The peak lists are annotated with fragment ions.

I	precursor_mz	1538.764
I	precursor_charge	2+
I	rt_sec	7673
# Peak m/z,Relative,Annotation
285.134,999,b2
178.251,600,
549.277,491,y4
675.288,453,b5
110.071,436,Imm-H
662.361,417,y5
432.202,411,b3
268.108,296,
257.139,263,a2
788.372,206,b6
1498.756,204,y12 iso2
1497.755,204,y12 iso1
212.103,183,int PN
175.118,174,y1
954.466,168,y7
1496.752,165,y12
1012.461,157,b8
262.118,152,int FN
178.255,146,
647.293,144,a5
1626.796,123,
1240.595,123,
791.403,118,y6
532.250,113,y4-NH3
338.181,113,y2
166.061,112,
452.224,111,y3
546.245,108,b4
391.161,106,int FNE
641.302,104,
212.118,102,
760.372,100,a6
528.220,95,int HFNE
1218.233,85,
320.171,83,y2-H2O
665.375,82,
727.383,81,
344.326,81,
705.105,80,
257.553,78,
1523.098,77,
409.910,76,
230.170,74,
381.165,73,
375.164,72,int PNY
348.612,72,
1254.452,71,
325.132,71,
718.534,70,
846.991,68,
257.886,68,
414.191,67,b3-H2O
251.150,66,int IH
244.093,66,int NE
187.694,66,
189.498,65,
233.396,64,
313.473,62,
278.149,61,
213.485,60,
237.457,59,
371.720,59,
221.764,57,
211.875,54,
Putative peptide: FHFNEIHSLNVLEGSWVLYELPNYR, confident, 99%
PTMs: none | Monoisotopic mass: 3075.5243 Da | Explained intensity: 65% | Bonds covered: 14 of 24 | Protein: Gamma-crystallin D (CRYGD, P08209) | Residues: 116-140 | Species: Bos taurus | Precursor neutral mass: 3075.513 Da | Order taken from the database: F1-H2, H7-S8, L9-E13, G14-L18

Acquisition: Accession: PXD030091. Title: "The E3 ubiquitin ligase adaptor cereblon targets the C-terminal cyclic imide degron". Species listed for the study: Homo sapiens and Bos taurus. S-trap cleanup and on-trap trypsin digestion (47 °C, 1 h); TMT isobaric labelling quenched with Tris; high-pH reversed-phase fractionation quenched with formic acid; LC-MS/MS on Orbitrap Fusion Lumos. The proteins underwent trypsin digestion. The spectra come from Orbitrap Fusion Lumos, and fragmentation was by HCD.